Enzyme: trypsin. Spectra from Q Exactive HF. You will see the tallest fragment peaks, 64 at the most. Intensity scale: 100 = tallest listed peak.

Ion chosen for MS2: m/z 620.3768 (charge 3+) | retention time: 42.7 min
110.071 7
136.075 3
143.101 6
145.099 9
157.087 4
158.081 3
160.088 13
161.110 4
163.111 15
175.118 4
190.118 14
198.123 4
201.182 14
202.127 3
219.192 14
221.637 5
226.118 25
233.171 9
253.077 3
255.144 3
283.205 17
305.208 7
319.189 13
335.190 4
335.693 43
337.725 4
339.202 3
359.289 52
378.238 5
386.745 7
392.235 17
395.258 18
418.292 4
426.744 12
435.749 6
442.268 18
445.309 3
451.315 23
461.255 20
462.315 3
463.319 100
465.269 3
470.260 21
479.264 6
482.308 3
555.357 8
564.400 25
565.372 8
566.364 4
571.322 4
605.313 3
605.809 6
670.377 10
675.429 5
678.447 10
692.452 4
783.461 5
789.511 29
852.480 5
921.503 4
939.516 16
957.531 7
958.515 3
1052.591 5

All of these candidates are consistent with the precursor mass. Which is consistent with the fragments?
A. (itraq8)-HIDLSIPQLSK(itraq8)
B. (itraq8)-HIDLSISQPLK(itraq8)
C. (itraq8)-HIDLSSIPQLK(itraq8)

Best fit: C

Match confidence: high
Assigned peaks:
y(1)	451.315
y(2)	564.400
y(3)	692.452
y(4)	789.511
y(4) 2+	395.258
b(1)	442.268
b(1) 2+	221.637
b(2)	555.357
b(3)	670.377
b(3) 2+	335.693
b(4)	783.461
b(4) 2+	392.235
b(5) 2+	435.749
b(6)	957.531
b(6) 2+	479.264
y(3)-NH3	675.429
y(4)-NH3 2+	386.745
b(5)-H2O	852.480
b(5)-H2O 2+	426.744
b(6)-H2O	939.516
b(6)-H2O 2+	470.260
b(7)-H2O	1052.591
int PQ-CO	198.123
int PQ	226.118
int IPQ	339.202
Imm-H	110.071
intact tag	305.208